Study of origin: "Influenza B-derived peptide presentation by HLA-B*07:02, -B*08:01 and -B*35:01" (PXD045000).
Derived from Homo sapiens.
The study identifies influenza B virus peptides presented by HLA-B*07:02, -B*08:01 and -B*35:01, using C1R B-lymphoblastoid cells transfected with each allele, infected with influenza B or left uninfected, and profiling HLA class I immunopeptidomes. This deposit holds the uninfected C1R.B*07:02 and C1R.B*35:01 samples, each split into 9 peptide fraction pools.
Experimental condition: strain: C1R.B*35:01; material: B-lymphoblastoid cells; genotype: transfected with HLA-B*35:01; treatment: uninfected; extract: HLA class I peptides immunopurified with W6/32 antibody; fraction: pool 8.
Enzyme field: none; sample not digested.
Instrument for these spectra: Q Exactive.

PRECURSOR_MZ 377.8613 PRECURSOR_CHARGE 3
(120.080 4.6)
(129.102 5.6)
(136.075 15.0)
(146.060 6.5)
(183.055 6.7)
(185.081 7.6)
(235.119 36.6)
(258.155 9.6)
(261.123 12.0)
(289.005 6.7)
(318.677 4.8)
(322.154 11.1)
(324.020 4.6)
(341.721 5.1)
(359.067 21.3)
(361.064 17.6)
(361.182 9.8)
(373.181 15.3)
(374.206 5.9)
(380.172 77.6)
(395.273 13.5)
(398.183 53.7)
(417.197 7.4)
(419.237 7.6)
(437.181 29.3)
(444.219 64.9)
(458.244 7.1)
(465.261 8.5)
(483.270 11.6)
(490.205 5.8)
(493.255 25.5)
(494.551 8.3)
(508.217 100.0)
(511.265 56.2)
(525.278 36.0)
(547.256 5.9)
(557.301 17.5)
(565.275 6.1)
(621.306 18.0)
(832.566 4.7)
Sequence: HPYILADRM(ox)
Est. probability: 99%
Modified residues: oxidation on M9
Monoisotopic mass: 1130.5543 Da
Precursor error: +6.9 ppm
Bond coverage: 6 of 8
Protein: Ribosome biogenesis protein BMS1 homolog (BMS1, Q14692)
Position in protein: 253-261
Protein's organism: Homo sapiens
Neutral mass: 1130.562 Da
Ion assignments:
136.075 imm(Y)
235.119 b2
258.155 y2-CH4SO
261.123 internal-PY
322.154 y2
373.181 y3-CH4SO
374.206 internal-PYI
380.172 b3-H2O
398.183 b3
437.181 y3
444.219 y4-CH4SO
483.270 a4
490.205 y4-H2O
493.255 b4-H2O
508.217 y4
511.265 b4
557.301 y5-CH4SO
621.306 y5